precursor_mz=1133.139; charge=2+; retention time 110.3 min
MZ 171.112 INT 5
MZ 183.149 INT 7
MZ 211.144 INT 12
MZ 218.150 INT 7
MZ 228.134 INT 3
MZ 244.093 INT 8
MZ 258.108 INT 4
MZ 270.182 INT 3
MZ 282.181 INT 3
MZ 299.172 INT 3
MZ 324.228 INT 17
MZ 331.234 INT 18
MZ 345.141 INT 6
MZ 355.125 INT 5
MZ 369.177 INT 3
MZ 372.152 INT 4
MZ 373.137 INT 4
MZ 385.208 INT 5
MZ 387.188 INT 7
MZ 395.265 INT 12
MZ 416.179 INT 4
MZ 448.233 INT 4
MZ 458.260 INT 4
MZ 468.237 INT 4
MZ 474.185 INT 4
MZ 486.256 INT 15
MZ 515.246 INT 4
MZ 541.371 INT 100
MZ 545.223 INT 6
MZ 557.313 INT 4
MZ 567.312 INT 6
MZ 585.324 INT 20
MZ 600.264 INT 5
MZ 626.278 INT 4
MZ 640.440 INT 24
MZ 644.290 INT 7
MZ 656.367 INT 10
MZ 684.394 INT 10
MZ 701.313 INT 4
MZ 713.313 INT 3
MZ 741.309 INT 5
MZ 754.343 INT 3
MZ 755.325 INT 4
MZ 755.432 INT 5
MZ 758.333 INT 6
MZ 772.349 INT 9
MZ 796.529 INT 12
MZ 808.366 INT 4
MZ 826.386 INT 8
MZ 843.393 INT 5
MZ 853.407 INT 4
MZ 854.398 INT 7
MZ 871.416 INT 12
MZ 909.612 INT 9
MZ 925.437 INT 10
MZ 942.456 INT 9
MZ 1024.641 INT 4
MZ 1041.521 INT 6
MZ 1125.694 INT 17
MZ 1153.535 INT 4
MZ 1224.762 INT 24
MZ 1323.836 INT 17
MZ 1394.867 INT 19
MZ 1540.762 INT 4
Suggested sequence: VATDQENLAVVTDLGVVPILAK, 0.99
Modified residues: none | Formula: C101H173N25O33 | Intensity explained: 74% | Backbone bonds with an ion: 16 of 21 | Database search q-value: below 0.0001 | Precursor neutral mass: 2264.263 Da | Stretches of unproven order: V1-A2, T3-D4, G15-V16, P18-I19, A21-K22
Assigned peaks: 218.150 y2, 331.234 y3, 541.371 y5, 640.440 y6, 796.529 y8, 909.612 y9, 1024.641 y10, 1125.694 y11, 1224.762 y12, 1323.836 y13, 1394.867 y14, 171.112 b2, 387.188 b4, 515.246 b5, 644.290 b6, 758.333 b7, 871.416 b8, 942.456 b9, 1041.521 b10, 369.177 b4-H2O, 626.278 b6-H2O, 741.309 b7-NH3, 853.407 b8-H2O, 854.398 b8-NH3, 183.149 int PI-CO, 211.144 int PI, 228.134 int NL, 244.093 int DQ, 258.108 int QE, 270.182 int AVV, 299.172 int NLA, 324.228 int PIL, 345.141 int TDQ, 355.125 int DQE-H2O, 372.152 int QEN, 373.137 int DQE, 385.208 int DLGV, 395.265 int PILA, 416.179 int ATDQ, 474.185 int TDQE

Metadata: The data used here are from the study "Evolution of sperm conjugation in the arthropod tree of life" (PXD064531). Sample details: organism: Cuerna striata; material: spermatostyles (pooled from several males); extract: SDS-PAGE gel slice, in-gel tryptic digest; fraction: gel slice 2. Digestion protease: trypsin. Instrument used: Orbitrap Fusion Lumos.